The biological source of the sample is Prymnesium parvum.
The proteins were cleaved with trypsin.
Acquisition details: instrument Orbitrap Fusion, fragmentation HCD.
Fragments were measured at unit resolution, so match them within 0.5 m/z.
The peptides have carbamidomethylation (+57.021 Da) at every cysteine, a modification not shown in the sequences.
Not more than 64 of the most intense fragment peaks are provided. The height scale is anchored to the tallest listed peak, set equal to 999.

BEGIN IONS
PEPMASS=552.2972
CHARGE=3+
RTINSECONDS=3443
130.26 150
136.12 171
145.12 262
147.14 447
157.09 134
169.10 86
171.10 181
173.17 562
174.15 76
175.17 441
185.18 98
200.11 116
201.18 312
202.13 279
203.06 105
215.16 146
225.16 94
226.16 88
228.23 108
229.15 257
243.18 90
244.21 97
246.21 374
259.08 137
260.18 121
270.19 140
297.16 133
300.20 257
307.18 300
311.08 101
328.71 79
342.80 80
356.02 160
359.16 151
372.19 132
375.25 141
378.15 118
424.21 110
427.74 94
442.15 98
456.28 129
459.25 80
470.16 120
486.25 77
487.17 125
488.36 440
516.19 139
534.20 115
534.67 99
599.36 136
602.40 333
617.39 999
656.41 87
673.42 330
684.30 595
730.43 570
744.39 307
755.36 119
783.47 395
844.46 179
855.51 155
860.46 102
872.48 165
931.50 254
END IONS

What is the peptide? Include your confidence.
TEREPAVQAANLSLR (prob. 99%)

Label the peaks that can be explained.
157.09 y1-18
175.17 y1
270.19 y2-18
307.18 b5(2+)
342.80 b6(2+)
359.16 a3
375.25 y3
456.28 b8(2+)
486.25 y9(2+)
488.36 y4
516.19 b4
602.40 y5
656.41 y6-17 or a6
673.42 y6
684.30 b6 or b13(2+)
744.39 y7
783.47 b7
855.51 y8-17
872.48 y8

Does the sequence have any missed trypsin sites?
Missed cleavages: 1; C-terminal to R3.